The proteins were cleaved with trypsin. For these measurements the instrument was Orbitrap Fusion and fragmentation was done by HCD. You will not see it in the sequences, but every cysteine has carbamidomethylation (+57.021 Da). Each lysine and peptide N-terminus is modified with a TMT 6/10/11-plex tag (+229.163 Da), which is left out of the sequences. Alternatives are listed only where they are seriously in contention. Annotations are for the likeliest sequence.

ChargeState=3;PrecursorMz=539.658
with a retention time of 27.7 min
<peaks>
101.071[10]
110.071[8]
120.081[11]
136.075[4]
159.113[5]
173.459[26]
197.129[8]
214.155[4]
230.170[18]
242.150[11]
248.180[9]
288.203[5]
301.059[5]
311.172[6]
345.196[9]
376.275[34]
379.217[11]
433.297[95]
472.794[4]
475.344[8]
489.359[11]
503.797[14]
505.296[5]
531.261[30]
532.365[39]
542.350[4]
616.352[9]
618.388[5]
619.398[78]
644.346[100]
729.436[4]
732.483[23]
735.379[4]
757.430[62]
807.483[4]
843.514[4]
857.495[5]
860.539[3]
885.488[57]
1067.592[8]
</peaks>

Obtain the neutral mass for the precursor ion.
(m/z − 1.00728) × 3 = 1615.952 Da.

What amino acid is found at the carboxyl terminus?
The residue is lysine (K).

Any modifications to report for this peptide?
Yes. Reportable: deamidation on N1.

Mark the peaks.
| m/z | ion |
|---|---|
| 101.071 | imm. Q |
| 214.155 | internal-LQ-28 |
| 230.170 | tag ion |
| 242.150 | internal-LQ |
| 345.196 | b1 |
| 376.275 | y1 |
| 433.297 | y2 |
| 531.261 | b3 |
| 532.365 | y3 |
| 616.352 | a4 |
| 619.398 | y4 |
| 644.346 | b4 |
| 729.436 | a5 |
| 732.483 | y5 |
| 757.430 | b5 |
| 843.514 | y6-17 |
| 857.495 | a6 |
| 860.539 | y6 |
| 885.488 | b6 |
| 1067.592 | b8-18 |

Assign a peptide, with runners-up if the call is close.
N[Deamidated]GEILQISVGK (0.99)

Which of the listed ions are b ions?
b1, b3, b4, b5 and b6.